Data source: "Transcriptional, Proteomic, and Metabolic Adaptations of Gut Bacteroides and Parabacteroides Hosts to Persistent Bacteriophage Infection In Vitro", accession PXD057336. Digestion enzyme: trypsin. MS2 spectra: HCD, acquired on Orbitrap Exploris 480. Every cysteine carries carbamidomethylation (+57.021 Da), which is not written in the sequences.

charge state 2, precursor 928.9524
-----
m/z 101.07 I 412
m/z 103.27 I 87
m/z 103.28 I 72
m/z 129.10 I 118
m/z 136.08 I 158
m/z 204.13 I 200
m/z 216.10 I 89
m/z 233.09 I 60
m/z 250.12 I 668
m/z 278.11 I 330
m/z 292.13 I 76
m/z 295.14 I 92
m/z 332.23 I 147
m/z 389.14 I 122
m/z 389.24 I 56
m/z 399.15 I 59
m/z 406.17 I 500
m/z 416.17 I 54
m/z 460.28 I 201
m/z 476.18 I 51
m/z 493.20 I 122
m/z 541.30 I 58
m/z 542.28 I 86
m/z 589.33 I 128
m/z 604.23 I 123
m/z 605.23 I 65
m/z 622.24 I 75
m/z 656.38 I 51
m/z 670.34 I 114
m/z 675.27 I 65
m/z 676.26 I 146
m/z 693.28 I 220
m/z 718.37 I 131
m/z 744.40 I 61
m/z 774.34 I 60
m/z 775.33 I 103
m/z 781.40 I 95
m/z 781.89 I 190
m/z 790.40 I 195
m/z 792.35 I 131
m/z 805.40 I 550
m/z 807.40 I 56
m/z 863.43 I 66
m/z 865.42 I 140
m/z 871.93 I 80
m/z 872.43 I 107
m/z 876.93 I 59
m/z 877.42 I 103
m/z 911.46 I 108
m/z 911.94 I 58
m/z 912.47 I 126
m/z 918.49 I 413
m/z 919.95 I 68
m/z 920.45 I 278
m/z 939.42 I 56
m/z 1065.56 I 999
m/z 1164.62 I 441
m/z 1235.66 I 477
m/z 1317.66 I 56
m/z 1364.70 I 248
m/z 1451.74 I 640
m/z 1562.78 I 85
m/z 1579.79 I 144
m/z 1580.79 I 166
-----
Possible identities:
* NYQSEAVFLSEEQKGK | 0.99
Precursor mass error: -2.7 ppm | Intensity explained: 83% | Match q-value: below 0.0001 | Stretches of unproven order: G15-K16
Identified fragments:
m/z 101.07: imm(Q)
m/z 129.10: y1-H2O
m/z 136.08: imm(Y)
m/z 204.13: y2
m/z 216.10: int QS
m/z 250.12: a2
m/z 278.11: b2
m/z 292.13: int YQ
m/z 332.23: y3
m/z 389.14: b3-NH3
m/z 406.17: b3
m/z 416.17: int QSEA
m/z 460.28: y4
m/z 476.18: b4-NH3
m/z 493.20: b4
m/z 589.33: y5
m/z 604.23: b5-H2O
m/z 622.24: b5
m/z 675.27: b6-H2O
m/z 676.26: b6-NH3
m/z 693.28: b6
m/z 718.37: y6
m/z 774.34: b7-H2O
m/z 775.33: b7-NH3
m/z 781.40: y14-H2O²⁺
m/z 781.89: y14-NH3²⁺
m/z 790.40: y14²⁺
m/z 792.35: b7
m/z 805.40: y7
m/z 871.93: y15²⁺
m/z 872.43: y15²⁺ isotope
m/z 918.49: y8
m/z 919.95: precursor-H2O²⁺
m/z 939.42: b8
m/z 1065.56: y9
m/z 1164.62: y10
m/z 1235.66: y11
m/z 1364.70: y12
m/z 1451.74: y13
m/z 1562.78: y14-NH3
m/z 1579.79: y14
m/z 1580.79: y14 isotope